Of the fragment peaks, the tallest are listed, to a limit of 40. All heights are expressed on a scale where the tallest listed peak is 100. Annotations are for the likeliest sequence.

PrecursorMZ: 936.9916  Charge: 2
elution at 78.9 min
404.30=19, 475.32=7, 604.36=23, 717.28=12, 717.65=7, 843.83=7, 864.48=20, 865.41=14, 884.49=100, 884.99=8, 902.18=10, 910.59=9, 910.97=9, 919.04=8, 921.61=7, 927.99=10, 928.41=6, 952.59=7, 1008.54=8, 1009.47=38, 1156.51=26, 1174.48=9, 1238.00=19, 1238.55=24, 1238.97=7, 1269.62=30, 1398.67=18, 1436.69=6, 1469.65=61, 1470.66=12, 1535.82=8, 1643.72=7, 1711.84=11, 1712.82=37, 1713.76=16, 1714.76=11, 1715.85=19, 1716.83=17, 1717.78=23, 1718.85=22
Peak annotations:
| m/z | ion |
|---|---|
| 865.41 | y8 |
| 952.59 | y9 |
| 1009.47 | y10 |
| 1156.51 | y11 |
| 1269.62 | y12 |
| 1398.67 | y13 |
| 1469.65 | y14 |
| 404.30 | b1 |
| 475.32 | b2 |
| 604.36 | b3 |
| 717.28 | b4 |
| 864.48 | b5 |
| 921.61 | b6 |
| 1008.54 | b7 |
| 1436.69 | b12 |
| 1535.82 | b13 |
| 927.99 | precursor-H2O^2+ |
| 1470.66 | y14 13C |
Proposed peptide: (+304.21)-VAELFGSGGQGEVYR (99%)
PTMs: a TMTpro tag on the N-terminus
Chemical formula: C77[13C]7H130N20[15N]2O26
Precursor mass error: -0.8 ppm
Explained intensity: 46%
Cleavages seen: 9 of 14
Protein: Kinase protein (KY5_6289, A0A291QIF5)
Residues: 22-36

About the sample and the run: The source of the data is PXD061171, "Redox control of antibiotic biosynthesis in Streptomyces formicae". Sample: Streptomyces formicae. Conditions of this sample: material: whole-cell biomass; medium: SFM agar; time: 5 days growth. Proteolytic enzyme: trypsin. Spectra were recorded on Orbitrap Eclipse using CID fragmentation. Fragments were measured at unit resolution, so match them within 0.5 m/z.